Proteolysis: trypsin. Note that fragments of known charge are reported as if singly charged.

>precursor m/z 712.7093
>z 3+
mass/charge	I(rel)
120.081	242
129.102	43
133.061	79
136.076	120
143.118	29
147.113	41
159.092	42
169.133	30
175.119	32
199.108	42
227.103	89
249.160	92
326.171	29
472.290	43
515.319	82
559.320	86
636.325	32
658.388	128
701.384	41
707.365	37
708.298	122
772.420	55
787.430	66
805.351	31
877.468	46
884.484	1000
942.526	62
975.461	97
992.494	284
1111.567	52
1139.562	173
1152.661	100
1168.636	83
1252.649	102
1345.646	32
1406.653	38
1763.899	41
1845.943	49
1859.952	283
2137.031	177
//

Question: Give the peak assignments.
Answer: 175.12 is y1 +R, 472.29 is y4 +PSL, 559.32 is y5 +S, 658.39 is y6 +V, 787.43 is y7 +E, 884.48 is y8 +P, 636.33 is b5, 707.37 is b6 +A, 877.47 is b8 +GI, 992.49 is b9 +D, 1139.56 is b10 +F, 1252.65 is b11 +L, 975.46 is b9-NH3, 1111.57 is a10, 199.11 is int PE-CO, 227.10 is int PE, 326.17 is int PEV, 120.08 is F immonium, 159.09 is W immonium

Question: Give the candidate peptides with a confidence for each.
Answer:
1. WAQHLAGIDFLPEVSPSLR (0.99)

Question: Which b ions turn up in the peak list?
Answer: b5, b6, b8, b9, b10 and b11.

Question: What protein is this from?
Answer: THO complex subunit 5B (LOC104240433, A0A1U7Y466, Nicotiana sylvestris), residues 408 to 426 (shared; other genes: 1).